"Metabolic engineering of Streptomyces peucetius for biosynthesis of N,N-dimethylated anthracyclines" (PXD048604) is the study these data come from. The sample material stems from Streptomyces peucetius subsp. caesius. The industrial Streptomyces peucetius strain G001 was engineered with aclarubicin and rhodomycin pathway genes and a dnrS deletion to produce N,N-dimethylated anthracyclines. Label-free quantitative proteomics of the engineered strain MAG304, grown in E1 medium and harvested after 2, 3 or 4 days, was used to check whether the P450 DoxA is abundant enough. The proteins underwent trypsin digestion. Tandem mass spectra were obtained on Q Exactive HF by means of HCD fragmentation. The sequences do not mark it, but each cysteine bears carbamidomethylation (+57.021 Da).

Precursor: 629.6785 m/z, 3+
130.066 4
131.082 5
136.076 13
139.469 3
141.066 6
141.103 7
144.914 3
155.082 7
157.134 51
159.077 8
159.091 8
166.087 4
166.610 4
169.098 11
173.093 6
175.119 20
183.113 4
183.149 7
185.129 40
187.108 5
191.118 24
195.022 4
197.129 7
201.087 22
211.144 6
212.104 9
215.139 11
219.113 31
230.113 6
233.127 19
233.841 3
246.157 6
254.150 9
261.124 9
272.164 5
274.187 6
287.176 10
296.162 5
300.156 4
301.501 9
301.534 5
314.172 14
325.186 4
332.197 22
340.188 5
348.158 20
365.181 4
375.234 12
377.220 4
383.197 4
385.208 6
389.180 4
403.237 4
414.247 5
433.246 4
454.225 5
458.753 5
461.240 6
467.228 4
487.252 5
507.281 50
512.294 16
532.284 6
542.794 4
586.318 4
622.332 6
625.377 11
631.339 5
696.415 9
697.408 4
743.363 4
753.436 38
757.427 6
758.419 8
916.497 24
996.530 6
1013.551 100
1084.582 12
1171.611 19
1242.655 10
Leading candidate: ALFAELASAPYGALHTVR - 99%
Modified residues: none; Molecular formula: C87H135N23O24; Calculated mass: 1886.0050 Da; Error: +4.6 ppm; Bond coverage: 15 of 17; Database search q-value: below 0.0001; Measured neutral mass: 1886.014 Da; Residues whose order the peaks leave open: A1-L2, E5-L6
Peak annotations: 131.082 = int. AS-CO; 136.076 = Y immonium; 141.066 = int. AS-H2O; 141.103 = int. AP-CO; 157.134 = a2; 159.077 = int. AS; 169.098 = int. AP; 173.093 = int. AE-CO; 175.119 = y1; 185.129 = b2; 191.118 = int. FA-CO; 201.087 = int. AE; 212.104 = int. ASA-H2O; 219.113 = int. FA; 230.113 = int. ASA; 233.127 = int. PY-CO; 261.124 = int. PY; 274.187 = y2; 296.162 = int. AEL-H2O; 314.172 = int. AEL; 332.197 = b3; 348.158 = int. FAE; 375.234 = y3; 377.220 = y7++; 385.208 = int. AELA; 389.180 = int. APYG; 403.237 = b4; 458.753 = y8++; 461.240 = int. LFAE; 507.281 = y9++; 512.294 = y4; 542.794 = y10++; 586.318 = y11++; 625.377 = y5; 696.415 = y6; 753.436 = y7; 916.497 = y8; 996.530 = y9-NH3; 1013.551 = y9; 1084.582 = y10; 1171.611 = y11; 1242.655 = y12